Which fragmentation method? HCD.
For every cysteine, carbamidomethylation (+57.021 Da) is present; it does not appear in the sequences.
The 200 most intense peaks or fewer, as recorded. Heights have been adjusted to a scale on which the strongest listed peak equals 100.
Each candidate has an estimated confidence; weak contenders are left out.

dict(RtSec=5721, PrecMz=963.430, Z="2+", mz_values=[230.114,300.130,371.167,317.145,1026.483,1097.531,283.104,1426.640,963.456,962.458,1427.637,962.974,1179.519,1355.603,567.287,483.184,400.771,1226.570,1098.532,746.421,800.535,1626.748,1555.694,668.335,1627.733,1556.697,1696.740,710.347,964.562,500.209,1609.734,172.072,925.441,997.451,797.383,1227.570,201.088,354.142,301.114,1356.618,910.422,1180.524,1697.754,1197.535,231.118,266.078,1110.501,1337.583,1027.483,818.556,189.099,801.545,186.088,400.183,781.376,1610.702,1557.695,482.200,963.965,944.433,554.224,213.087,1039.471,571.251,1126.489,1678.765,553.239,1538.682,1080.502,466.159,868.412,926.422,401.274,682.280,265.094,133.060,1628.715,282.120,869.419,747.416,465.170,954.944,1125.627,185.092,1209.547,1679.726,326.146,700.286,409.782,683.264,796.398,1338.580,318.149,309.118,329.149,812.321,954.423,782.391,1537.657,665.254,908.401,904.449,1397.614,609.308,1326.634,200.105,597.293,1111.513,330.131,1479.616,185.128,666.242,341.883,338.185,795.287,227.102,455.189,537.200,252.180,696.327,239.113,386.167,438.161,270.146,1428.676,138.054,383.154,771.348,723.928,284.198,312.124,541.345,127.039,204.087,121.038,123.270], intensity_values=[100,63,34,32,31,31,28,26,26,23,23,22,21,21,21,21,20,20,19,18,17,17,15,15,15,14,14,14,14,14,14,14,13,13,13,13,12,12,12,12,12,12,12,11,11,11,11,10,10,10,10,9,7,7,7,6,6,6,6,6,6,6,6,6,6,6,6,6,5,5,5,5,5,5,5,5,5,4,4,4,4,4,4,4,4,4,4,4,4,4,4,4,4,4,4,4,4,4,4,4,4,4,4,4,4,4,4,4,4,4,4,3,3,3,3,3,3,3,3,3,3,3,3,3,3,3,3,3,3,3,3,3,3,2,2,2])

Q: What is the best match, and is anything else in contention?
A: NGQAEAEEATEQTHISPN
ID confidence: 99%

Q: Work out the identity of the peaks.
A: 133.060 is y1 +N; 230.114 is y2 +P; 317.145 is y3 +S; 567.287 is y5 +HI; 668.335 is y6 +T; 796.398 is y7 +Q; 925.441 is y8 +E; 1026.483 is y9 +T; 1097.531 is y10 +A; 1226.570 is y11 +E; 1355.603 is y12 +E; 1426.640 is y13 +A; 1555.694 is y14 +E; 1626.748 is y15 +A; 172.072 is b2 +NG; 300.130 is b3 +Q; 371.167 is b4 +A; 500.209 is b5 +E; 571.251 is b6 +A; 700.286 is b7 +E; 1609.734 is b15; 1696.740 is b16 +S; 213.087 is y2-NH3; 908.401 is y8-NH3; 1080.502 is y10-NH3; 1209.547 is y11-NH3; 1337.583 is y12-H2O; 1537.657 is y14-H2O; 1538.682 is y14-NH3; 282.120 is b3-H2O; 283.104 is b3-NH3; 354.142 is b4-NH3; 482.200 is b5-H2O; 483.184 is b5-NH3; 553.239 is b6-H2O; 554.224 is b6-NH3; 682.280 is b7-H2O; 683.264 is b7-NH3; 812.321 is b8-NH3; 1479.616 is b14-NH3; 1679.726 is b16-NH3; 954.423 is precursor-H2O 2+; 185.092 is internal-SP; 186.088 is internal-GQ; 200.105 is internal-QA; 201.088 is internal-AE; 239.113 is internal-TH; 330.131 is internal-EAE; 338.185 is internal-HIS; 386.167 is internal-GQAE; 400.183 is internal-QAEA; 231.118 is y2 isotope; 318.149 is y3 isotope; 1027.483 is y9 isotope; 1098.532 is y10 isotope; 1227.570 is y11 isotope; 1338.580 is y12-H2O isotope; 1356.618 is y12 isotope; 1427.637 is y13 isotope; 1556.697 is y14 isotope; 1557.695 is y14 2nd isotope; 1697.754 is b16 isotope